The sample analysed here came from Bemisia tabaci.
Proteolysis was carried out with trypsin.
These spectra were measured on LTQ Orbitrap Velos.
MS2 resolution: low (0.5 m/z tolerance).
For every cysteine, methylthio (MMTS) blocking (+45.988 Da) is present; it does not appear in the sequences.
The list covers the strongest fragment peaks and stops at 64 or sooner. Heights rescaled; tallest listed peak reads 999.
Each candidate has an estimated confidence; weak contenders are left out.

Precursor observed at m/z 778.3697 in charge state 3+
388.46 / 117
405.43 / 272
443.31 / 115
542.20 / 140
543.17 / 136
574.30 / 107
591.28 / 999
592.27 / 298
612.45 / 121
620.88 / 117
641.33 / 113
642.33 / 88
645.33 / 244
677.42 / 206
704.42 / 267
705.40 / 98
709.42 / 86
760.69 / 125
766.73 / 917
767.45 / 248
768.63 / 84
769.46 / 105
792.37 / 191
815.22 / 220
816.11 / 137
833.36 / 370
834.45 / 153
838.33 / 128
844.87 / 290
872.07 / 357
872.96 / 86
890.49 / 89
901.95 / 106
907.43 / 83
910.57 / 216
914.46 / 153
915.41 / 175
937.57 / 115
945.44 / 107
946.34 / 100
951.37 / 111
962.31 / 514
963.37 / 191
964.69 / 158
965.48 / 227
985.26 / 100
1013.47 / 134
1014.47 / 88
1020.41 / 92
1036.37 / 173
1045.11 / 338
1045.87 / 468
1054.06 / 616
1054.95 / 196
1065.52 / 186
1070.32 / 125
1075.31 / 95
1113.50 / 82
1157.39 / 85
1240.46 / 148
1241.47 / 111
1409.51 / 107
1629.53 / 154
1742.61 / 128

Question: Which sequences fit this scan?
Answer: LLSEAMFDYSTLEELWNSGK
P(correct): 0.99
Not ruled out: none

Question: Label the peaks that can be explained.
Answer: [(405.43, "y4"), (443.31, "b4"), (574.30, "y5-NH3"), (591.28, "y5"), (592.27, "y5 M+1"), (620.88, "b11-H2O(2+)"), (645.33, "b6"), (677.42, "b12-H2O(2+)"), (704.42, "y6"), (705.40, "y6 M+1"), (792.37, "b7"), (815.22, "b14(2+) or y7-H2O"), (833.36, "y7"), (834.45, "y7 M+1"), (844.87, "y14(2+)"), (872.07, "b15(2+)"), (907.43, "b8"), (910.57, "y15(2+)"), (945.44, "y8-NH3"), (962.31, "y8"), (963.37, "y8 M+1"), (1045.11, "y18-H2O(2+)"), (1054.06, "y18(2+)"), (1065.52, "b18(2+)"), (1070.32, "b9"), (1075.31, "y9"), (1157.39, "b10"), (1629.53, "b14"), (1742.61, "b15")]

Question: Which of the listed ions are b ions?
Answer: b4, b6, b7, b8, b9, b10, b14, b15 and b18.

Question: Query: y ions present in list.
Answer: y4, y5, y6, y7, y8, y9, y14, y15 and y18.

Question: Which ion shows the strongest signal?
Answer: The ion at m/z 591.28 is y5, corresponding to the last 5 residues (WNSGK), charge 1+.

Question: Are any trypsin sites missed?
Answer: No missed cleavages.